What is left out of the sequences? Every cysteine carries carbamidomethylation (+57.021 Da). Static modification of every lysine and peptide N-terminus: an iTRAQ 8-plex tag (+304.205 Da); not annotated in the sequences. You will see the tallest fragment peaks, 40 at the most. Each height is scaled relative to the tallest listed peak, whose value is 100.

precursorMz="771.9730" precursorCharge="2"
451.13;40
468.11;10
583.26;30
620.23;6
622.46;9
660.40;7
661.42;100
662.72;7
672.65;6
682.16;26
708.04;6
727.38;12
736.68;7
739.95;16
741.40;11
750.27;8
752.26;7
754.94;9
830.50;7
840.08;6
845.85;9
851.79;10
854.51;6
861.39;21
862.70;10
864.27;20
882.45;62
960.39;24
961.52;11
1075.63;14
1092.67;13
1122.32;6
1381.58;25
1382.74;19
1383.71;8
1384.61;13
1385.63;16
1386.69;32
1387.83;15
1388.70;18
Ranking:
1) YDVSLPLK (confident, 98%)
Mods: only the fixed ones | Elemental formula: C58[13C]14H119N15[15N]2O19 | Calculated mass: 1541.9279 Da | Share of listed intensity explained: 56% | Backbone bonds with an ion: 5 of 7 | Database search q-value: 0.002 | Organism: Saccharomyces cerevisiae | Measured neutral mass: 1541.931 Da | Order not shown by the fragments: S4-L5, P6-L7
Peak annotations:
451.13;40 = y1
468.11;10 = b1
583.26;30 = b2
620.23;6 = unassigned
622.46;9 = unassigned
660.40;7 = unassigned
661.42;100 = y3
662.72;7 = unassigned
672.65;6 = unassigned
682.16;26 = b3
708.04;6 = unassigned
727.38;12 = unassigned
736.68;7 = unassigned
739.95;16 = unassigned
741.40;11 = a4
750.27;8 = unassigned
752.26;7 = b4-NH3
754.94;9 = unassigned
830.50;7 = unassigned
840.08;6 = unassigned
845.85;9 = unassigned
851.79;10 = unassigned
854.51;6 = a5
861.39;21 = y5
862.70;10 = unassigned
864.27;20 = b5-H2O
882.45;62 = b5
960.39;24 = y6
961.52;11 = unassigned
1075.63;14 = y7
1092.67;13 = b7
1122.32;6 = unassigned
1381.58;25 = unassigned
1382.74;19 = unassigned
1383.71;8 = unassigned
1384.61;13 = unassigned
1385.63;16 = unassigned
1386.69;32 = unassigned
1387.83;15 = unassigned
1388.70;18 = unassigned

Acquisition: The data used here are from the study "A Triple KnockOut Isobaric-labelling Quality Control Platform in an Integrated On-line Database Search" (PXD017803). This one is from Saccharomyces cerevisiae. Enzyme: trypsin. Precursor fragmentation: CID. MS2 resolution: low (0.5 m/z tolerance).